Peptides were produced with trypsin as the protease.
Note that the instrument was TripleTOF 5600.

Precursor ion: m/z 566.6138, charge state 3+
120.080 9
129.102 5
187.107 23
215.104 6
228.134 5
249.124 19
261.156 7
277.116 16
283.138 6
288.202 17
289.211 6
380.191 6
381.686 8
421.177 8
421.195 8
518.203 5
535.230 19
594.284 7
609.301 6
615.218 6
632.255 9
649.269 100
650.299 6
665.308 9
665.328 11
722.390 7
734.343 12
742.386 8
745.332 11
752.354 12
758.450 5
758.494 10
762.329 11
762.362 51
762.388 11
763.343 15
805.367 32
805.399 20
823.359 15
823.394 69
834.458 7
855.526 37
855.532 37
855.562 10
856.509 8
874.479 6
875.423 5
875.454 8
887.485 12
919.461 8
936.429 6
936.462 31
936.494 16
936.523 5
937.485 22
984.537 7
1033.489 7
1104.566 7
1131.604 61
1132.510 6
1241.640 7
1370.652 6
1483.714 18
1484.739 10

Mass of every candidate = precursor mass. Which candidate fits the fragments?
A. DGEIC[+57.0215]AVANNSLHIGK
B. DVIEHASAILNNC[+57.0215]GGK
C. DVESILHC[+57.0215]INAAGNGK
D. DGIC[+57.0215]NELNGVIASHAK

Candidate B: DVIEHASAILNNC[+57.0215]GGK. The b and y ion matches total 1 for A, 15 for B, 2 for C and 0 for D.

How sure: near certain
Peaks accounted for:
649.27,y6
823.39,b8
762.36,y7
187.11,a2
805.40,b8-H2O
535.23,y5
1483.71,y14
936.49,b9
752.35,b7
734.34,b7-H2O
745.33,y7-NH3
665.33,b6
632.26,y6-NH3
875.45,y8
381.69,y7++
261.16,y3
1104.57,y11
594.28,b5
215.10,b2
1370.65,y13
380.19,int IEH
518.20,y5-NH3
129.10,y1-H2O
228.13,int LN